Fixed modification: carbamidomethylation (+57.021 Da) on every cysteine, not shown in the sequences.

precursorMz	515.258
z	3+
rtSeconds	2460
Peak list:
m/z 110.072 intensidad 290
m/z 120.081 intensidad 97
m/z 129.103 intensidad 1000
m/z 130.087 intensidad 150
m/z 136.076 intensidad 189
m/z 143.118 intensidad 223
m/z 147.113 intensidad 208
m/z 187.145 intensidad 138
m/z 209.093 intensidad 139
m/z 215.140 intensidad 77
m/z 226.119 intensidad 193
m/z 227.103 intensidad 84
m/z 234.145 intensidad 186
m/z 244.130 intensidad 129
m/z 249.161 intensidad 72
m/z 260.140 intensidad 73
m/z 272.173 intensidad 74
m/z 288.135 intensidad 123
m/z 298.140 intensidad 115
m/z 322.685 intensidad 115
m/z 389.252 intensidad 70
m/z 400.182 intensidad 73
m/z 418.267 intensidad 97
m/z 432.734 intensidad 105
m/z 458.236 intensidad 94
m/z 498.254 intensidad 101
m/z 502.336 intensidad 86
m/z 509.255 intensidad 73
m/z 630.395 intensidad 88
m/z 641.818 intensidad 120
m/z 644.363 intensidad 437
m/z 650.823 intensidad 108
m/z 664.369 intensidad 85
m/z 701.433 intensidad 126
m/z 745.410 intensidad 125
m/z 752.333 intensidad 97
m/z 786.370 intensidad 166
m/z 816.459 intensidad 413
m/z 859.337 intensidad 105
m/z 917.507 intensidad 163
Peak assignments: y1 = 147.113 | y2 = 234.145 | y4 = 418.267 | y6 = 644.363 | y6++ = 322.685 | y7 = 745.410 | y11++ = 650.823 | b2 = 244.130 | b6++ = 400.182 | y1-H2O = 129.103 | y1-NH3 = 130.087 | y8-H2O++ = 432.734 | y9-H2O++ = 498.254 | y11-H2O++ = 641.818 | b2-H2O = 226.119 | b2-NH3 = 227.103 | p-H2O+++ = 509.255 | int TW-CO = 260.140 | int TW = 288.135 | int PEA = 298.140 | imm H = 110.072
Putative peptide: DKTWMHTPEALSK
Certainty: 0.99
Elemental formula: C68H106N18O21S; Theoretical neutral mass: 1542.7501 Da; Bond coverage: 6 of 12; Protein match: PTB domain-containing engulfment adapter protein 1 (GULP1, Q9UBP9); Location: 10-22; Neutral mass: 1542.752 Da

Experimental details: The sample originates from Homo sapiens. Digested with trypsin. The fragments were produced by HCD.